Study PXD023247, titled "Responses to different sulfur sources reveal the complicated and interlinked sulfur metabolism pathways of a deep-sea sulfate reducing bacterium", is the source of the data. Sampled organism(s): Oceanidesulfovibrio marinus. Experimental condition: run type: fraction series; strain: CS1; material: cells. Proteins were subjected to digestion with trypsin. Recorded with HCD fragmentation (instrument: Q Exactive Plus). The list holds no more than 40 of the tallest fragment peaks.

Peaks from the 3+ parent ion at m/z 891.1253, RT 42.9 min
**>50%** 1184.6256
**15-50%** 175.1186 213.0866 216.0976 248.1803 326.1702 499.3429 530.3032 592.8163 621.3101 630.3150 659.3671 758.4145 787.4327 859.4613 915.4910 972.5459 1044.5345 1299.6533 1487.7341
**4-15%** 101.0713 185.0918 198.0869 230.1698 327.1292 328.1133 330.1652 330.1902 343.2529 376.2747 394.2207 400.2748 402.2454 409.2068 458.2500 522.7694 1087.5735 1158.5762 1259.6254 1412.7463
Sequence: (+229.16)-LGVC(+57.02)QQENTLDPDLTVEQNLR (0.99)
Modifications: a TMT 6/10/11-plex tag on the N-terminus and carbamidomethylation on C4 | Precursor mass error: +2.1 ppm | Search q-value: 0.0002 | Neutral mass: 2670.354 Da
Peak annotations: 101.0713 Imm-Q, 175.1186 y1, 185.0918 int(DP-CO), 198.0869 int(NT-H2O), 213.0866 int(DP), 216.0976 int(NT), 230.1698 cleaved tag, 326.1702 int(LDP), 328.1133 int(DPD), 330.1652 int(TLD), 343.2529 b1, 400.2748 b2, 402.2454 y3, 499.3429 b3, 530.3032 y4, 592.8163 y10²⁺, 758.4145 y6, 787.4327 b5, 859.4613 y7, 915.4910 b6, 972.5459 y8, 1044.5345 b7, 1087.5735 y9, 1158.5762 b8, 1184.6256 y10, 1259.6254 b9, 1299.6533 y11, 1412.7463 y12, 1487.7341 b11